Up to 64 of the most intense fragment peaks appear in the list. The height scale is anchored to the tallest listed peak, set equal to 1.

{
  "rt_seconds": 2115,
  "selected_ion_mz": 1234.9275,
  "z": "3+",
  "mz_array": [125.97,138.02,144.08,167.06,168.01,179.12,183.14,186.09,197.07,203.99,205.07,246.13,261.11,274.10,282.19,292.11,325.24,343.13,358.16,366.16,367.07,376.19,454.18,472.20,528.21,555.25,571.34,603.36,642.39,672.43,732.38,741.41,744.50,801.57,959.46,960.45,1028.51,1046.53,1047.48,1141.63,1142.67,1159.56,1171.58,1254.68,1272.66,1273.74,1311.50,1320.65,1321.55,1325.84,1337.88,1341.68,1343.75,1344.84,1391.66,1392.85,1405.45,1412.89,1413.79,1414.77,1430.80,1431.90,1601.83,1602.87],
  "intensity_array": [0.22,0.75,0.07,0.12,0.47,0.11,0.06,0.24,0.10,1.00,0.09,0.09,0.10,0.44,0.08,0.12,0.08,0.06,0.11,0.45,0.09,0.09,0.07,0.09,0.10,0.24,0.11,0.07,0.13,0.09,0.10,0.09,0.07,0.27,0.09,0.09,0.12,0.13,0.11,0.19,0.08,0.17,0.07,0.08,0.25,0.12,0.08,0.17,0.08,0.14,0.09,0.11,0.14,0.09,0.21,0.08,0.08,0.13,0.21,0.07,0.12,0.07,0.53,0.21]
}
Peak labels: 1601.83 is y15, 801.57 is y15++, 1272.66 is b12 or y25++, 1413.79 is b14-NH3, 1602.87 is y15 isotope, 1391.66 is y13, 1141.63 is b11-H2O, 1320.65 is y12, 1159.56 is b11, 1343.75 is b13, 1046.53 is b10, 1430.80 is b14, 1028.51 is b10-H2O, 261.11 is y2, 732.38 is y6, 528.21 is b5, 1344.84 is b13 isotope, 376.19 is y3, 959.46 is b9, 672.43 is b13++, 1254.68 is b12-H2O, 1321.55 is y12 isotope, 1392.85 is y13 isotope, 744.50 is b7, 603.36 is y5, 1431.90 is b14 isotope, 1414.77 is b14-NH3 isotope, 1171.58 is y23-H2O++
Sequence: TPVTESESQSLIASPSASETVPIASGESDIENLDNK, 0.90
PTMs: none | Molecular formula: C154H252N40O65 | Calculated monoisotopic mass: 3701.7643 Da | Matched intensity: 38% | Cleavages seen: 14 of 35 | From protein: Sodium channel protein type 7 subunit alpha (Scn7a, B1AYL1) | Position in protein: 816-851 | Organism: Mus musculus | Observed mass: 3701.761 Da | Order not fixed by the main ion series: T1-E5, S6-E7, S8-Q9, I12-A13, P15-V21, P22-I23, S25-I30, N32-L33, N35-K36

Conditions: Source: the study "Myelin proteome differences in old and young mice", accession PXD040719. Source organism: Mus musculus. Conditions of this sample: strain: C57BL/6J; material: sciatic nerve myelin fraction (pooled nerves); extract: myelin isolated by sucrose gradient ultracentrifugation. Digest: trypsin. Tandem mass spectra were obtained on Orbitrap Fusion Lumos by means of HCD fragmentation. MS2 resolution: low (0.5 m/z tolerance).